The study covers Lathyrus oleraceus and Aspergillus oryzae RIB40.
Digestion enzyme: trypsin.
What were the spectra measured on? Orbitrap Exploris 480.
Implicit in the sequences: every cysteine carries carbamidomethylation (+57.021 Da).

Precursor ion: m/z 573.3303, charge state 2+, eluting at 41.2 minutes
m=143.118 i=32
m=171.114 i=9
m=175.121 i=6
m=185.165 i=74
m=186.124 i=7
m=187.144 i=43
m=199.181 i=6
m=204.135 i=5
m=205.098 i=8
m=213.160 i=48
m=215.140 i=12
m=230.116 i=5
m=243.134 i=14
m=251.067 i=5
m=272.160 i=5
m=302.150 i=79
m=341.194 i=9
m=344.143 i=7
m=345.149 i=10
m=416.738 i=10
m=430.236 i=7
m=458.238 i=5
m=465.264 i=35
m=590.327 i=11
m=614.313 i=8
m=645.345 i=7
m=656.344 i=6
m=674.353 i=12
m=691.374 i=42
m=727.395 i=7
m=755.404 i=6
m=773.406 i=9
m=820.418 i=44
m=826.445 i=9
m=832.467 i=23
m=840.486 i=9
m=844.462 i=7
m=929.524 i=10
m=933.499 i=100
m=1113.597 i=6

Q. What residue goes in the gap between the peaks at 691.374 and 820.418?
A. A residue mass of 129.043, that of glutamate (E), matches the observed gap of 129.044.

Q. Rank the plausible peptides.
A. VILETSQLSR
How sure: 0.99
Other contenders: none

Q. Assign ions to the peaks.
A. 175.121 [y1] | 185.165 [a2] | 213.160 [b2] | 215.140 [internal-LE-CO] | 243.134 [internal-LE] | 590.327 [y5] | 674.353 [y6-NH3] | 691.374 [y6] | 820.418 [y7] | 933.499 [y8]

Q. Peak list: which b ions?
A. b2.

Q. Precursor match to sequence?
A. Compared with the calculated m/z (573.3299), the error amounts to +0.7 ppm.

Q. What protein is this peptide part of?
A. deoxyribose-phosphate aldolase (AO090020000341, Q2U4H5, Aspergillus oryzae), residues 158 to 167.

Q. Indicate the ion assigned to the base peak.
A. At m/z 933.499 the ion is y8, which denotes the last 8 residues (LETSQLSR), charge 1+.